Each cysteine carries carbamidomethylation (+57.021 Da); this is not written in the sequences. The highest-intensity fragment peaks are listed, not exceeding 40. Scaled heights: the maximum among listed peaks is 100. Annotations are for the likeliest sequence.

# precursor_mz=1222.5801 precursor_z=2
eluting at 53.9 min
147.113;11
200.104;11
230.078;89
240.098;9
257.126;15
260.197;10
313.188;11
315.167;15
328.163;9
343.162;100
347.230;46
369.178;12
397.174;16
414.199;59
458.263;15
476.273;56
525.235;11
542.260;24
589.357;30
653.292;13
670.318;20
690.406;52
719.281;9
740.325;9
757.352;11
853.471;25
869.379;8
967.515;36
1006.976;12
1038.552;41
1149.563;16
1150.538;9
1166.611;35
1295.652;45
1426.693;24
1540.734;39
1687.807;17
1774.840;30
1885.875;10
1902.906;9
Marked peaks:
- y1, 147.11
- y2, 260.20
- y3, 347.23
- y4, 476.27
- y5, 589.36
- y6, 690.41
- y7, 853.47
- y8, 967.52
- y9, 1038.55
- y10, 1166.61
- y11, 1295.65
- y12, 1426.69
- y13, 1540.73
- y14, 1687.81
- y15, 1774.84
- y16, 1902.91
- b2, 230.08
- b3, 343.16
- b4, 414.20
- b5, 542.26
- b6, 670.32
- b7, 757.35
- y4-H2O, 458.26
- y16-NH3, 1885.88
- y17-H2O 2+, 1006.98
- b4-NH3, 397.17
- b5-NH3, 525.24
- b6-NH3, 653.29
- b7-NH3, 740.33
- a3, 315.17
- int(AQ), 200.10
- int(QQ), 257.13
- int(LAQ), 313.19
- int(AQQ), 328.16
Possible identities: {"DNLAQQSFNMEQANYTIQ(deam)SLK": "99%"}
Modified residues: deamidation on Q18
Precursor mass error: +5.4 ppm
Precursor neutral mass: 2443.146 Da
Residues the ladder does not order: D1-N2

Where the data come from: Source organism: Homo sapiens. The protease used was trypsin. Frag. method: HCD.